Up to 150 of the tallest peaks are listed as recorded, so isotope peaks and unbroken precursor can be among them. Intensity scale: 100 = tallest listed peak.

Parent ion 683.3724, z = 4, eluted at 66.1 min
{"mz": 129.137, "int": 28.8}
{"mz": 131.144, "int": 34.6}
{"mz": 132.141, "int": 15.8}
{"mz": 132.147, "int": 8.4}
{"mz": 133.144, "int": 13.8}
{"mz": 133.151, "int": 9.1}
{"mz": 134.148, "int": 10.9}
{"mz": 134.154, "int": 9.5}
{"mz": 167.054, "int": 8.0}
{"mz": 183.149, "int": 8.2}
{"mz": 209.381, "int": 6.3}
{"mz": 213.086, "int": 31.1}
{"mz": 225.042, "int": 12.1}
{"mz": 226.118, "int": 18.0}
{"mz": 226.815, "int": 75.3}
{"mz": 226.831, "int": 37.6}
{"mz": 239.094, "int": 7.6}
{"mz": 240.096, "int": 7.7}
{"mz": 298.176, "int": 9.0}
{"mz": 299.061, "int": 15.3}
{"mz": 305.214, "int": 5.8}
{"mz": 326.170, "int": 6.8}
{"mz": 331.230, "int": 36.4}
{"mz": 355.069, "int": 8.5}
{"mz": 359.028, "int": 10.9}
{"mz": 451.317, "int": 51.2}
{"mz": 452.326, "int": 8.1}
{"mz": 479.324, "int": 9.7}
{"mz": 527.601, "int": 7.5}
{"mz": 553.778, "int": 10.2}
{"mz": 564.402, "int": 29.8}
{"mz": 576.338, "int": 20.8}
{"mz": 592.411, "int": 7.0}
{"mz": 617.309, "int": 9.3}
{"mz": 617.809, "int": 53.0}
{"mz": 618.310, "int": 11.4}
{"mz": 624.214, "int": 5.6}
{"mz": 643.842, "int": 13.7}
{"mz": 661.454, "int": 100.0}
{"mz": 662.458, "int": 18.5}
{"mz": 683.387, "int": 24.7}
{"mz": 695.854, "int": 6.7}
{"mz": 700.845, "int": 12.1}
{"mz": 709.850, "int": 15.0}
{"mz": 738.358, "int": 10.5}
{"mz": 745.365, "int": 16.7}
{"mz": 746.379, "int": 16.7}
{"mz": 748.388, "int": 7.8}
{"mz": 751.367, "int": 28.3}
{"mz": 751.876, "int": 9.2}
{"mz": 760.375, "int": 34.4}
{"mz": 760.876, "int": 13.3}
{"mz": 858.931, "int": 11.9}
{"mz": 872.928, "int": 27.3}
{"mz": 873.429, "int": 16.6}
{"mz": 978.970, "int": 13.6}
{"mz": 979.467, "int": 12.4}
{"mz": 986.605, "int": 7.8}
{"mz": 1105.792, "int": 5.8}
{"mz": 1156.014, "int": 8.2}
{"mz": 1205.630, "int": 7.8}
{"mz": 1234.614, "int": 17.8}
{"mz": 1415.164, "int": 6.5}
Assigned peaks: 661.45 is y3; 617.81 is b8++; 451.32 is y1; 331.23 is y3++; 131.14 is reporter; 760.38 is b11++; 213.09 is internal PD; 564.40 is y2; 129.14 is reporter; 751.37 is b11-H2O++; 872.93 is b13++; 576.34 is b2; 662.46 is y3 13C; 226.12 is internal QP; 1234.61 is b8; 873.43 is b13++ 13C; 132.14 is reporter; 709.85 is b10++; 133.14 is reporter; 978.97 is b15++; 760.88 is b11++ 13C; 979.47 is b15++ 13C; 700.85 is b10-H2O++; 618.31 is b8++ 13C; 134.15 is reporter; 553.78 is b7++; 134.15 is reporter; 133.15 is reporter; 132.15 is reporter; 748.39 is b4; 326.17 is internal PDI; 305.21 is whole tag
Sequence: (tmtpro)-RN(deam)GDMLNQPSTPQPDIPLK(tmtpro)
Certainty: almost certain, 98%
Molecular formula: C106[13C]14H198N28[15N]4O37S; Theoretical neutral mass: 2729.4667 Da; Share of listed intensity explained: 64%; Bond coverage: 11 of 18; Stretches of unproven order: R1-N2, G3-D4, M5-N7, P9-S10, P12-Q13, P14-D15

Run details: Proteins were digested with trypsin. The peptides were measured on Orbitrap Fusion Lumos.